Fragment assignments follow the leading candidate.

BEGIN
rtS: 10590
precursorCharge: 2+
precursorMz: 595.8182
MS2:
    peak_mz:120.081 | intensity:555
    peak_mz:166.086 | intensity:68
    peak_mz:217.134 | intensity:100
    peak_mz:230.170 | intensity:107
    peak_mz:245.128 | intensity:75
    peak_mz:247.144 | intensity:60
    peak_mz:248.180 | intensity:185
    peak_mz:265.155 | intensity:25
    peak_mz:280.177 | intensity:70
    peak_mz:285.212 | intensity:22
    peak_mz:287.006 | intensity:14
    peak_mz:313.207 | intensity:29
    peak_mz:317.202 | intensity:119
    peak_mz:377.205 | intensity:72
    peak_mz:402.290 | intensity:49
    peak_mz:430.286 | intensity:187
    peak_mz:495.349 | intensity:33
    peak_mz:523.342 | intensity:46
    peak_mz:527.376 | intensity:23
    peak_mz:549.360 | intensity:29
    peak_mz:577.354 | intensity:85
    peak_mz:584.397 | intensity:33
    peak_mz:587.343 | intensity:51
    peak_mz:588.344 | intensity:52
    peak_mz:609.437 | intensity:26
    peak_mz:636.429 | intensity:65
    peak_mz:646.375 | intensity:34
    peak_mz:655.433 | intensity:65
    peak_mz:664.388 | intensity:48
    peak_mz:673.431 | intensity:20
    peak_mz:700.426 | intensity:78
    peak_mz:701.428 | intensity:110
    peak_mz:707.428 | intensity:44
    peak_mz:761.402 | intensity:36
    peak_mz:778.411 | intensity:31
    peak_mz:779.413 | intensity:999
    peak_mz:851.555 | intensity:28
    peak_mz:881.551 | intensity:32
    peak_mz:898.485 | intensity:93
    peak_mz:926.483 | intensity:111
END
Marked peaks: 166.086 y1 +F, 265.155 y2 +V, 317.202 b1 +[TMT6plex]-S, 430.286 b2 +I, 577.354 b3 +F, 664.388 b4 +S, 779.413 b5 +D, 926.483 b6 +F, 247.144 y2-H2O, 646.375 b4-H2O, 761.402 b5-H2O, 402.290 a2, 549.360 a3, 898.485 a6, 120.081 immonium F, 230.170 whole tag
Proposed peptides:
1. [TMT6plex]-SIFSDFVF	99%
Precursor mass error: -0.3 ppm
Intensity explained: 67%
Bonds covered: 7 of 7
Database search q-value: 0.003
Taxon: Homo sapiens
Order not fixed by the main ion series: none

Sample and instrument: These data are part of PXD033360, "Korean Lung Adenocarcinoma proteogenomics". Taxon: Homo sapiens. The sample: material: lung tissue; clinical group: never-smoker lung adenocarcinoma without EGFR or ALK alteration; extract: tryptic peptides, high-pH reversed-phase fraction, global proteome; fraction: 10. The protein sample was treated with trypsin for digestion. Instrument: Q Exactive; fragmentation: HCD.